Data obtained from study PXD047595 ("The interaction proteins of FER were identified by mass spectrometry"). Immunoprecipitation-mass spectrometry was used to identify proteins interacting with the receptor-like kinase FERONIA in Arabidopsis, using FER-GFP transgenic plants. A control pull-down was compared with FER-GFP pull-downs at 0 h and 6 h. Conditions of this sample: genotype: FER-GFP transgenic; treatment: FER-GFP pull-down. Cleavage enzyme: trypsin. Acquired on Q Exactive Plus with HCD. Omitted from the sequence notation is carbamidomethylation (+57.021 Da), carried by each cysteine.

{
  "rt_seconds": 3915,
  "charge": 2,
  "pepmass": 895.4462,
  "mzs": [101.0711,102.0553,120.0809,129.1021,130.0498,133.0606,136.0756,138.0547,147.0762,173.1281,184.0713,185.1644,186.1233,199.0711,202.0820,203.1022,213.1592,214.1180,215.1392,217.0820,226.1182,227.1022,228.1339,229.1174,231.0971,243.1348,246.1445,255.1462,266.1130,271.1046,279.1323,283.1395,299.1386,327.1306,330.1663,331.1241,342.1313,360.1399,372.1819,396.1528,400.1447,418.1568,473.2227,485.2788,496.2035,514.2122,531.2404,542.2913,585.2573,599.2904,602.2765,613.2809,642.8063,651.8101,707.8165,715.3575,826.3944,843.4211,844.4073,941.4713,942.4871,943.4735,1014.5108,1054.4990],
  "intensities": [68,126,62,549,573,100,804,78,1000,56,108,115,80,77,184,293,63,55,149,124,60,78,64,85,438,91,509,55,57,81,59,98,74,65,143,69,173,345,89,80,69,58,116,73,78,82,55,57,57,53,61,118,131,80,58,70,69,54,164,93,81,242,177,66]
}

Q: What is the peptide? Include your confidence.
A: TEELNKEVASNSELVQ [secure]

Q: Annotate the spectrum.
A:
147.0762 → y1
246.1445 → y2
231.0971 → b2
360.1399 → b3
473.2227 → b4
715.3575 → b6
844.4073 → b7
943.4735 → b8
1014.5108 → b9
651.8101 → b12^2
130.0498 → y1-17
228.1339 → y2-18
229.1174 → y2-17
342.1313 → b3-18
826.3944 → b7-18
599.2904 → b11-18^2
642.8063 → b12-18^2
707.8165 → b13-17^2
203.1022 → a2
184.0713 → int. SN-18
185.1644 → int. LV-28
199.0711 → int. SE-18
202.0820 → int. SN
213.1592 → int. LV
215.1392 → int. EL-28
217.0820 → int. SE
243.1348 → int. EL
330.1663 → int. SEL
331.1241 → int. NSE
418.1568 → int. SNSE
101.0711 → immonium Q
102.0553 → immonium E